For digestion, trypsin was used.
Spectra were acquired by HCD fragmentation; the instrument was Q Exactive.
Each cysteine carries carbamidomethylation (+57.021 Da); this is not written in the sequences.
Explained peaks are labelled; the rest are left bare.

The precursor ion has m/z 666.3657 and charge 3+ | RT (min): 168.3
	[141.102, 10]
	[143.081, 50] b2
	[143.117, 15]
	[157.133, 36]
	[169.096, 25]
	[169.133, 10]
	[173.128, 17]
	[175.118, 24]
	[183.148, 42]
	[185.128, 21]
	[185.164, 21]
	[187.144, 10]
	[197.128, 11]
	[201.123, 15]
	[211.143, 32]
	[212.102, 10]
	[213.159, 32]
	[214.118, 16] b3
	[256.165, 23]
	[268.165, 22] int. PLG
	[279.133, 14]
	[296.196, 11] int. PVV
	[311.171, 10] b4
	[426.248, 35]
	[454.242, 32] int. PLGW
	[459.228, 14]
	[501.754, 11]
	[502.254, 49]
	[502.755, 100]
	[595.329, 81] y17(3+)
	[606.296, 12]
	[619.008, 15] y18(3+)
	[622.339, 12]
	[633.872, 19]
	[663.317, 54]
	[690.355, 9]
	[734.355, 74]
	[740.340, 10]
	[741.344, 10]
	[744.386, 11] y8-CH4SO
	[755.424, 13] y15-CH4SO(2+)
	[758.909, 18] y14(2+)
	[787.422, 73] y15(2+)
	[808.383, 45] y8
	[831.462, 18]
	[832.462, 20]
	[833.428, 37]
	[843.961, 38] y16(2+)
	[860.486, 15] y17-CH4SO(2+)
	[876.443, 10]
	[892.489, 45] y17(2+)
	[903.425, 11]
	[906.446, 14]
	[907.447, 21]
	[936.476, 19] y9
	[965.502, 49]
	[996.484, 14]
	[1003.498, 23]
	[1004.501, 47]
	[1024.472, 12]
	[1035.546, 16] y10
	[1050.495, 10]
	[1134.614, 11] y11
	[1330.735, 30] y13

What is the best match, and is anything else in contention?
  AAAPLGWPVVVKPVM(+15.99)SSSGK 0.99